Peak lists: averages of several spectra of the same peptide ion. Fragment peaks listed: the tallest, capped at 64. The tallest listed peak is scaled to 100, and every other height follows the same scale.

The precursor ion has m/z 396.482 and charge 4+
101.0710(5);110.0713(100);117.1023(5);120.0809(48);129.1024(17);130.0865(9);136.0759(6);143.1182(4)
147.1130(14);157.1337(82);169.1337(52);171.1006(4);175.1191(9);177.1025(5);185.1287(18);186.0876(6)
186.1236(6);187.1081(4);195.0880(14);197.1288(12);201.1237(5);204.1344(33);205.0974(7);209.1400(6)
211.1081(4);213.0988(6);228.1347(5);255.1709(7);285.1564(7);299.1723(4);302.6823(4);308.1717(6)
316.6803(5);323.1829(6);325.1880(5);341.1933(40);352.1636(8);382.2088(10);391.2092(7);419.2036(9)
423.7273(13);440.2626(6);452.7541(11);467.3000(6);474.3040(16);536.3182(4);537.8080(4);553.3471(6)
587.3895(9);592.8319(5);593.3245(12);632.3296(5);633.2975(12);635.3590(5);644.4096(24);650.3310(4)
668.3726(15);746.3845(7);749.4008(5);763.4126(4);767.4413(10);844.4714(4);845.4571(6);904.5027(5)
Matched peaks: {"147.1130": "y1 +K", "204.1344": "y2 +G", "341.1933": "y3 +H", "171.1006": "y3²⁺", "440.2626": "y4 +V", "553.3471": "y5 +L", "668.3726": "y6 +D", "767.4413": "y7 +V", "904.5027": "y8 +H", "452.7541": "y8²⁺", "537.8080": "y10²⁺ +GL", "185.1287": "b2 +AL", "129.1024": "y1-H2O", "130.0865": "y1-NH3", "186.1236": "y2-H2O", "187.1081": "y2-NH3", "323.1829": "y3-H2O", "536.3182": "y5-NH3", "592.8319": "y11-H2O²⁺", "593.3245": "y11-NH3²⁺", "157.1337": "a2", "169.1337": "int PV-CO", "186.0876": "int QG", "195.0880": "int HG", "197.1288": "int PV", "228.1347": "int VQ", "285.1564": "int VQG", "299.1723": "int QGL", "308.1717": "int GLH", "325.1880": "int PVQ", "352.1636": "int HVD", "382.2088": "int PVQG", "101.0710": "Imm-Q", "110.0713": "Imm-H"}
Rank 1: ALPVQGLHVDLVHGK [99%]
Monoisotopic mass: 1581.8991 Da
Explained intensity: 68%
Bond coverage: 10 of 14
Protein's organism: Escherichia coli

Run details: The sample comes from Escherichia coli. Note that fragmentation was by HCD.